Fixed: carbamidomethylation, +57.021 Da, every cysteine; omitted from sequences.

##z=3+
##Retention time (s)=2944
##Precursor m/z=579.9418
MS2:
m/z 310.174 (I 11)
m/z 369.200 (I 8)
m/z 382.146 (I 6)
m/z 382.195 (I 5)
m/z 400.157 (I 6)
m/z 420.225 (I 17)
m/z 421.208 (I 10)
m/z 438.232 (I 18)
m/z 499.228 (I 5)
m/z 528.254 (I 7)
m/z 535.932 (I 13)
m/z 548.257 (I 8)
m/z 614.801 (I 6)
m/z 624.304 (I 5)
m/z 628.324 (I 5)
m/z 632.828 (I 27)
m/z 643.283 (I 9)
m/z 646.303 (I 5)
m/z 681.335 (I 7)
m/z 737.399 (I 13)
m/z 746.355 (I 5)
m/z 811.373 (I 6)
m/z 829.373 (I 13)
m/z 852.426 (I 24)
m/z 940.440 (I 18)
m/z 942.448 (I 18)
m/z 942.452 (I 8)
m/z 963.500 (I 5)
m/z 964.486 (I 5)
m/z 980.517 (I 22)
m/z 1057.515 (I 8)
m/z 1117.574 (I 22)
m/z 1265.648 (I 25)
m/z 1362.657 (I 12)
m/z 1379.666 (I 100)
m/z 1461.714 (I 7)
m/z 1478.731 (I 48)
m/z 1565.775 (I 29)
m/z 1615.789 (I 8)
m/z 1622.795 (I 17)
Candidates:
1. DGSVDFHKDWIQYK: 99%
Mods: none
Chemical formula: C80H112N20O24
Mass error: -7.0 ppm
Matched intensity: 71%
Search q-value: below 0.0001
Source protein: Fibrinogen gamma chain (fgg, A0A8D0CT84)
Location: 220-233
Fragment annotation: 310.17 [y2]; 369.20 [y5++]; 400.16 [int(DFH)]; 420.23 [y3-H2O]; 421.21 [y3-NH3]; 438.23 [y3]; 499.23 [int(VDFH)]; 528.25 [int(DFHK)]; 624.30 [y9-NH3++]; 632.83 [y9++]; 681.34 [y10-H2O++]; 737.40 [y5]; 852.43 [y6]; 963.50 [y7-NH3]; 980.52 [y7]; 1117.57 [y8]; 1362.66 [y10-NH3]; 1379.67 [y10]; 1461.71 [y11-NH3]; 1478.73 [y11]; 1565.78 [y12]; 1622.80 [y13]

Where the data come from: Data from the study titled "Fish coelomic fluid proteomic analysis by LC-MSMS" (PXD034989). Proteolysis was carried out with trypsin. Data were collected on timsTOF Pro.